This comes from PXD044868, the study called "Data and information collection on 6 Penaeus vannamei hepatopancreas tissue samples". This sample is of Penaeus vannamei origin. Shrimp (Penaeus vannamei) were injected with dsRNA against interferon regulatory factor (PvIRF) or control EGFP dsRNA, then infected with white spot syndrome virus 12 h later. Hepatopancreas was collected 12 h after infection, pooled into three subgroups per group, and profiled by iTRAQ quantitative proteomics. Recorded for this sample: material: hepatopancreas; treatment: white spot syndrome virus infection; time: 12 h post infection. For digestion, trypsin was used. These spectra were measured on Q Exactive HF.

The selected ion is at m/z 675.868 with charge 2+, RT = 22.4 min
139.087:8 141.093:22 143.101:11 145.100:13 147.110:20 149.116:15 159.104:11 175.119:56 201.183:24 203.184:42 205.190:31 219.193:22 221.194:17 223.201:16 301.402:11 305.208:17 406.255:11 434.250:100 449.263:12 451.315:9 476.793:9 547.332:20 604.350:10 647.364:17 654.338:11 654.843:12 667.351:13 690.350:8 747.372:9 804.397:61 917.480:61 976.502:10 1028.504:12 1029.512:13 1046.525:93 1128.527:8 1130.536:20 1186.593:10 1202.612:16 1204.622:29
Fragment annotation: 175.119: y1 +R; 690.350: y7; 747.372: y8 +G; 804.397: y9 +G; 917.480: y10 +I; 434.250: b1 +[iTRAQ8plex]-E; 547.332: b2 +I; 604.350: b3 +G; 976.502: b8; 1046.525: b9-NH3; 406.255: a1; 667.351: p-NH3++
ID: [iTRAQ8plex]-EIGGSGGNSIR
Estimated confidence: firm
PTMs: an iTRAQ 8-plex tag on the N-terminus | Elemental formula: C48[13C]7H95N18[15N]O20 | Theoretical neutral mass: 1349.7206 Da | Intensity explained: 50% | Cleavages seen: 6 of 10 | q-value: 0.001 | Organism: Penaeus vannamei | Neutral mass: 1349.721 Da | Residues whose order the peaks leave open: S5-N8, S9-I10